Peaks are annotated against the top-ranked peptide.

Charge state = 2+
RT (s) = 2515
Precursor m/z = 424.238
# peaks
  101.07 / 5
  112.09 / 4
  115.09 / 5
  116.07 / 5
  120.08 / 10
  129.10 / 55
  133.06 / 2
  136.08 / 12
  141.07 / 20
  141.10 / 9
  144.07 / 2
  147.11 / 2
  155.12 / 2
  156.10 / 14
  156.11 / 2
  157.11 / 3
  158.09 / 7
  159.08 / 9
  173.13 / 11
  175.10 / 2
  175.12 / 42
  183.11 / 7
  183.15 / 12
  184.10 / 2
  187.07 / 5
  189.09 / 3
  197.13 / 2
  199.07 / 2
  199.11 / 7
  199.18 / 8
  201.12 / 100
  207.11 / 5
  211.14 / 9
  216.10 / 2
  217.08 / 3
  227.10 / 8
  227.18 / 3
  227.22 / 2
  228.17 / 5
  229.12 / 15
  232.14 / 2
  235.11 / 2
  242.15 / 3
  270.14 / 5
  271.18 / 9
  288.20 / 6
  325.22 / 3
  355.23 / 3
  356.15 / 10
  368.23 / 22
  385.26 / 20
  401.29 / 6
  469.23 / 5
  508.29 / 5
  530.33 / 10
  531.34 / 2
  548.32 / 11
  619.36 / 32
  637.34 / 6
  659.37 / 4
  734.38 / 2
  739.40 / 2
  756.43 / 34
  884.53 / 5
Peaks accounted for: 175.12 y1, 288.20 y2, 385.26 y3, 548.32 y4, 619.36 y5, 229.12 b2, 157.11 y1-H2O, 158.09 y1-NH3, 271.18 y2-NH3, 368.23 y3-NH3, 201.12 a2, 183.15 PL-CO internal, 207.11 AY-CO internal, 211.14 PL internal, 235.11 AY internal, 112.09 imm(R-NH3), 136.08 imm(Y)
Peptide: DIAYPLR [98%]
Modifications: none
Elemental formula: C39H62N10O11
Theoretical neutral mass: 846.4600 Da
Matched intensity: 49%
Precursor neutral mass: 846.461 Da
Order not fixed by the main ion series: D1-I2

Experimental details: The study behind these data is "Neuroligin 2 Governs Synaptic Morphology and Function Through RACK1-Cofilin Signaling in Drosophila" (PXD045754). The sample material stems from Drosophila melanogaster. Sample details: extract: affinity pull-down. Peptides were produced with trypsin as the protease. Instrument = Q Exactive; fragmentation = HCD.